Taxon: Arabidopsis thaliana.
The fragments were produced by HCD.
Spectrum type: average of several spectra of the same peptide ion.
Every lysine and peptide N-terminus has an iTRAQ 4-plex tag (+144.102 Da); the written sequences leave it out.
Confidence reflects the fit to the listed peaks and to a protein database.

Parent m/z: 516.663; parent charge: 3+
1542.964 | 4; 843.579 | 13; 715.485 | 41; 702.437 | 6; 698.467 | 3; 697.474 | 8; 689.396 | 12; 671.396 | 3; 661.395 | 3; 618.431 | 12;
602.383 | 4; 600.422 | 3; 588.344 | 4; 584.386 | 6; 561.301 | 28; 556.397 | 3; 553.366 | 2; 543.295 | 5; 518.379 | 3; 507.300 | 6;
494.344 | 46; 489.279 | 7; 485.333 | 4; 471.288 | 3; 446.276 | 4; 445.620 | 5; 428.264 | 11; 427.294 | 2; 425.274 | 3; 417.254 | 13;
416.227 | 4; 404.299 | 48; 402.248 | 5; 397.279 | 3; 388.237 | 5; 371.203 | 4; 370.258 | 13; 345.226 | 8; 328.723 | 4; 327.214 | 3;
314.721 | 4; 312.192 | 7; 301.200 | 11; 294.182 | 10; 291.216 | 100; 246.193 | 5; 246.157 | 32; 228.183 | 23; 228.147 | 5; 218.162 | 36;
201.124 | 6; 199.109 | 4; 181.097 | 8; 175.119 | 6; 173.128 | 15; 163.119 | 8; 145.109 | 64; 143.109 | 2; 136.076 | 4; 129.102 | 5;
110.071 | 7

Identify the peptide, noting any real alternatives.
{"TVTDKPTLIK": 0.99}

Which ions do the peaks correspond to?
291.216 (y1), 404.299 (y2), 618.431 (y4), 715.485 (y5), 494.344 (y6 2+), 602.383 (y8 2+), 246.157 (b1), 345.226 (b2), 446.276 (b3), 561.301 (b4), 417.254 (b5 2+), 600.422 (y4-H2O), 697.474 (y5-H2O), 327.214 (b2-H2O), 428.264 (b3-H2O), 543.295 (b4-H2O), 507.300 (b7-H2O 2+), 218.162 (a1), 173.128 (VT-CO internal), 181.097 (PT-H2O internal), 199.109 (PT internal), 201.124 (VT internal), 294.182 (PTL-H2O internal), 312.192 (PTL internal), 370.258 (KP internal), 388.237 (DK internal), 425.274 (PTLI internal), 489.279 (TDK internal), 584.386 (KPTL internal), 588.344 (VTDK internal), 145.109 (tag ion), 698.467 (y5-H2O 13C)

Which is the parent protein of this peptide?
Transketolase-1, chloroplastic (TKL-1, Q8RWV0), residues 312 to 321.

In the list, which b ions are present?
b1, b2, b3, b4 and b5.